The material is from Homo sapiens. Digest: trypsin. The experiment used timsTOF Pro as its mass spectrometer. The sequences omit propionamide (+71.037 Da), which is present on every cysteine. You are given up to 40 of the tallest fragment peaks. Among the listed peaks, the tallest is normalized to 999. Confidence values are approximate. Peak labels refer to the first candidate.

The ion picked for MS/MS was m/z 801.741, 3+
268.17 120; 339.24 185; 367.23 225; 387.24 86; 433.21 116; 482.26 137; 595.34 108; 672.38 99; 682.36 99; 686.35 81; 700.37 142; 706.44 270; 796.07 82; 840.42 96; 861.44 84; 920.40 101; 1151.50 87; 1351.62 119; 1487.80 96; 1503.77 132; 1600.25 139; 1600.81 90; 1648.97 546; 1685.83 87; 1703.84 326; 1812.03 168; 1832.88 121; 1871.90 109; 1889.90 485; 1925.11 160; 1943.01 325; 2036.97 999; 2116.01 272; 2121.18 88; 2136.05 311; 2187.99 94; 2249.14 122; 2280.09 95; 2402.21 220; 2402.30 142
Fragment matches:
ion	m/z
y19	2036.97
y18	1889.90
y16	1703.84
y20	2136.05
b4	367.23
a4	339.24
b7	700.37
y21	2249.14
y17	1832.88
b3	268.17
y12	1351.62
VFGE internal	433.21
y18-H2O	1871.90
a7	672.38
b7-H2O	682.36
y10	1151.50
y16-H2O	1685.83
p-NH3+++	796.07
Assignment: GPLVFGEPIAASLGTDGTHYWSK
Match confidence: fairly confident
Mods: none
Elemental formula: C111H163N27O33
Calculated mass: 2402.1907 Da
Cleavages seen: 8 of 22
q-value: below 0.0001
Observed mass: 2402.201 Da
Order taken from the database: G1-P2, P8-A11, S12-L13, G14-K23